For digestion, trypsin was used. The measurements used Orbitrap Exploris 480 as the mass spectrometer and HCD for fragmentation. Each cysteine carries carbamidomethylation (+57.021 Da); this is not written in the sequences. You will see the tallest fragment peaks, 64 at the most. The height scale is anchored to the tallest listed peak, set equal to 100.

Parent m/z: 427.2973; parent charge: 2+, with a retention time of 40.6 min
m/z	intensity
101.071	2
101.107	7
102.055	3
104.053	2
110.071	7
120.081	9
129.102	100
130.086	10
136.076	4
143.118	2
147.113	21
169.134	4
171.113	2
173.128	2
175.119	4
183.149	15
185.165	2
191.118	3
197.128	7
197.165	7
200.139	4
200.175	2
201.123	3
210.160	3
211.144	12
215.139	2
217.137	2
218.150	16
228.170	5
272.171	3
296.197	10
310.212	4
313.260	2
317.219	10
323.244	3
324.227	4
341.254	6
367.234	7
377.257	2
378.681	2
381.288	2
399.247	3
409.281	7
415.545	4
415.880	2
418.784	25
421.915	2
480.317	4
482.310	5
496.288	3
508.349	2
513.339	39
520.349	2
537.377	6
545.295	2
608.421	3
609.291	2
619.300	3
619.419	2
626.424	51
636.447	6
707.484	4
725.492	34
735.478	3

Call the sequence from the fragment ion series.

In neutral form, the 2+ precursor at m/z 427.2973 has a mass of 852.580 Da.

y-ion series, C-terminus onward, starting at 19.018 (water plus a proton):
y1 147.113: +128.095 = K
y2 218.150: +71.037 = A
y3 317.219: +99.069 = V
y5 513.339: +196.120 = maybe P + V; order not shown
y6 626.424: +113.085 = L/I
y7 725.492: +99.068 = V
Between the last y ion and the whole peptide (MH+): 128.10 = K

Stepping through the b ions from the N-terminus, beginning from a proton (1.007):
b2 228.170: +227.163 = maybe K + V; order not shown
b3 341.254: +113.084 = L/I
b5 537.377: +196.123 = maybe P + V; order not shown
b6 636.447: +99.070 = V
b7 707.484: +71.037 = A
Last b ion to MH+ minus water: 128.09 = K

Putting the steps together: KVL<gap 196.123>VAK. This is not a full sequence. Any L could be I.

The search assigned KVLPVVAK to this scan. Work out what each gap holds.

PV weighs 196.121, for the gap of 196.123.
Calculated mass 852.580 Da; observed 852.580 Da.

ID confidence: 99%
Peak labels:
| m/z | ion |
|---|---|
| 147.113 | y1 +K |
| 218.150 | y2 +A |
| 317.219 | y3 +V |
| 513.339 | y5 +PV |
| 626.424 | y6 +L |
| 725.492 | y7 +V |
| 228.170 | b2 +KV |
| 341.254 | b3 +L |
| 537.377 | b5 +PV |
| 636.447 | b6 +V |
| 707.484 | b7 +A |
| 129.102 | y1-H2O |
| 130.086 | y1-NH3 |
| 200.139 | y2-H2O |
| 201.123 | y2-NH3 |
| 210.160 | b2-H2O |
| 211.144 | b2-NH3 |
| 323.244 | b3-H2O |
| 324.227 | b3-NH3 |
| 520.349 | b5-NH3 |
| 619.419 | b6-NH3 |
| 310.212 | b6-NH3^2+ |
| 101.107 | a1 |
| 200.175 | a2 |
| 313.260 | a3 |
| 418.784 | precursor-NH3^2+ |
| 143.118 | int. VA-CO |
| 169.134 | int. PV-CO |
| 171.113 | int. VA |
| 197.128 | int. PV |
| 296.197 | int. PVV |
| 367.234 | int. PVVA |
| 409.281 | int. VLPV |